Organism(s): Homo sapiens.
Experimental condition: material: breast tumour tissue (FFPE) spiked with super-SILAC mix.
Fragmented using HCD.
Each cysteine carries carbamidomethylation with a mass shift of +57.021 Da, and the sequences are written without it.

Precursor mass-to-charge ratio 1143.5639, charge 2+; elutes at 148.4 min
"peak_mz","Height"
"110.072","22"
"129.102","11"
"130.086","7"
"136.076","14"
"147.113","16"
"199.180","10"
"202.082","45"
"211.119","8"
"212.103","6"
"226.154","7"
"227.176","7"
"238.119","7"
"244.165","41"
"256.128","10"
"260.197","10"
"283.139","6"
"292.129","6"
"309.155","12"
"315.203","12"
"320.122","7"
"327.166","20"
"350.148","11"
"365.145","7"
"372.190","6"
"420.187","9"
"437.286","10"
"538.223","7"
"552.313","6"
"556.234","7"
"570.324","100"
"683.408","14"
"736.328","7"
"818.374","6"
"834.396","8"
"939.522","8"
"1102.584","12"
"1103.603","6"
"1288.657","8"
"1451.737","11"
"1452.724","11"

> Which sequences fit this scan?
SNIGSNYVYWYQQLPGTAPK
Posterior probability: 99%

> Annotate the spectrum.
570.324 y6, 202.082 b2, 244.165 y2, 327.166 int PGTA, 147.113 y1, 136.076 immonium Y, 683.408 y7, 1102.584 y10, 315.203 y3, 350.148 int YW, 129.102 y1-H2O, 1451.737 y12, 256.128 int PGT, 420.187 int YQQ, 1288.657 y11, 939.522 y9, 365.145 int SNY, 238.119 int PGT-H2O, 556.234 b6-NH3, 226.154 y2-H2O, 130.086 y1-NH3, 736.328 b7, 818.374 b8-NH3, 292.129 int YQ, 372.190 b4, 552.313 y6-H2O

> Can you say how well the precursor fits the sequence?
The error is +0.7 ppm, given a calculated m/z of 1143.5631.

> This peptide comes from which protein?
Immunoglobulin lambda variable 1-47 (IGLV1-47, P01700), residues 46 to 65.